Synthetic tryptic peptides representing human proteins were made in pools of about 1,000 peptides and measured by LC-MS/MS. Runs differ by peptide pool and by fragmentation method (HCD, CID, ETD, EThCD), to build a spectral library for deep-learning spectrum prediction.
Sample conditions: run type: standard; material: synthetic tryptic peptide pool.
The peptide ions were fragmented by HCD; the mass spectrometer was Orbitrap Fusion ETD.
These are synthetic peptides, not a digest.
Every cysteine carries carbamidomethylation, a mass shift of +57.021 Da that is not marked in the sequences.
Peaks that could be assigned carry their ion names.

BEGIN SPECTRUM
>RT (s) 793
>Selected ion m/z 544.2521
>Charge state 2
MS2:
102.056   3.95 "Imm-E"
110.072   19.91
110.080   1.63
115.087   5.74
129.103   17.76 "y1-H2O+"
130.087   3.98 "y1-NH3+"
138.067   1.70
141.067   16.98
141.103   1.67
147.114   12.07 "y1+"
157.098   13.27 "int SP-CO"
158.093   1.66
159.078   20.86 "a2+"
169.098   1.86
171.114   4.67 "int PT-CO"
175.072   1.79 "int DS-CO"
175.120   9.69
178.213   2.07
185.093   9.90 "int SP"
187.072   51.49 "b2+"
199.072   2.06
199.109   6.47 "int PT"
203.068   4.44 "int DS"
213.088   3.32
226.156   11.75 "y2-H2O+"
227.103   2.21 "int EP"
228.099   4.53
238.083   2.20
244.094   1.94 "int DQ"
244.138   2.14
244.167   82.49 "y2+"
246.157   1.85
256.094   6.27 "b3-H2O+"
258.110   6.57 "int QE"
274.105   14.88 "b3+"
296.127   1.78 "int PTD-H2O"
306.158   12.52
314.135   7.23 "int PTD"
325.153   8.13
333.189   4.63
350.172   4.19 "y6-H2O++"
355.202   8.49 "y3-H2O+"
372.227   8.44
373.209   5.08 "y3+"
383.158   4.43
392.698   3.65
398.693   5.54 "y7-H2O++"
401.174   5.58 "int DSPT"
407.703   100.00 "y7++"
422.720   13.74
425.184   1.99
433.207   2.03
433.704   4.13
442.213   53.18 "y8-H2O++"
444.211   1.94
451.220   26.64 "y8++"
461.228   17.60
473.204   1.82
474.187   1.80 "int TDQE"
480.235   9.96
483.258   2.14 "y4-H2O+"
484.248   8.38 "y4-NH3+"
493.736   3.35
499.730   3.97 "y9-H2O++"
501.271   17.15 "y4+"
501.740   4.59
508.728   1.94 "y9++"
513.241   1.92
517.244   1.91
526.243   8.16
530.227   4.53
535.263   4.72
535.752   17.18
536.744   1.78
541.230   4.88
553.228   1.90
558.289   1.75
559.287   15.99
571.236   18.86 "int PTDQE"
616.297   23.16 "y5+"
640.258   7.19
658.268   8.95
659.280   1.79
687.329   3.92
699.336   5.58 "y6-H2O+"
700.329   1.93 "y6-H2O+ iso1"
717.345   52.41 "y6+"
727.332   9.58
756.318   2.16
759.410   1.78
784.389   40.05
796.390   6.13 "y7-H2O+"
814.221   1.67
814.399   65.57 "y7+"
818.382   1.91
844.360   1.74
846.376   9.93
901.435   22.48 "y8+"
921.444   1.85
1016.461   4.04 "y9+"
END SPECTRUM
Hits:
- ADSPTDQEPK | high, 99%
Formula: C44H70N12O20 | Precursor mass error: +6.2 ppm | Bonds covered: 9 of 9 | Order not shown by the fragments: none